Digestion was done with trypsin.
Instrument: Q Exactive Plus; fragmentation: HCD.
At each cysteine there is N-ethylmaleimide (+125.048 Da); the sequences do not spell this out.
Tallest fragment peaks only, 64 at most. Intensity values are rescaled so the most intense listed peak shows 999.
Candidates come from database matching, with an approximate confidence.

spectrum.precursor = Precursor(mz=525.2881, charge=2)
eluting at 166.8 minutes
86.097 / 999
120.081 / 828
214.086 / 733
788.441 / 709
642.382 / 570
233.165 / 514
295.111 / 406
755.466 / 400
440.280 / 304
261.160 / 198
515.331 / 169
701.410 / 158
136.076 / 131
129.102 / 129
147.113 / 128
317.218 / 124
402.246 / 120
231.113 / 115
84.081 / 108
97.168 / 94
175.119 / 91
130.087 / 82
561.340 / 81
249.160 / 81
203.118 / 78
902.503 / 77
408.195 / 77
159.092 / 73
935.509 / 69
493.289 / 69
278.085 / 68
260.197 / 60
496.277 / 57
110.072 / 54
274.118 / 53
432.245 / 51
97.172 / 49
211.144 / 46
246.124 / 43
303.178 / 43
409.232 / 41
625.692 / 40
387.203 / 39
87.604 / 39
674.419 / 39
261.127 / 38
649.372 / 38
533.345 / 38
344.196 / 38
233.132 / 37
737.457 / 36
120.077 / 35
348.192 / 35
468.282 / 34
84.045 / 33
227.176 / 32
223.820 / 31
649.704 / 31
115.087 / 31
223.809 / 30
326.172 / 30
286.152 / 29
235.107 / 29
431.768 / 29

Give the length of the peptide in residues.
Length: 9 residues.

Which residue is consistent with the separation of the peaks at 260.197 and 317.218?
For a gap of 57.021, the match is glycine (G), with residue mass 57.021.

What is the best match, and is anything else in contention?
FM[Oxidation]LPLDGLK
Conf.: secure
Next best: nothing close

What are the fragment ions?
y(1) 147.113; y(2) 260.197; y(3) 317.218; y(4) 432.245; y(6) 642.382; y(7) 755.466; y(8) 902.503; b(2) 295.111; b(3) 408.195; y(1)-H2O 129.102; y(1)-NH3 130.087; y(7)-H2O 737.457; b(2)-CH4SO 231.113; b(3)-CH4SO 344.196; parent-CH4SO(2+) 493.289; internal-LP 211.144; internal-M[Oxidation]L-CO 233.132; internal-M[Oxidation]L 261.127; internal-PLD 326.172; internal-PLDGL 496.277; imm K-NH3 84.081; imm L/I 86.097; imm F 120.081
Probably mixed in: LFSWLVQR [z=2] - y(1) 175.119; b(2) 261.160; y(2) 303.178; b(3) 348.192; y(3) 402.246; y(4) 515.331; y(5) 701.410; y(6) 788.441; y(7) 935.509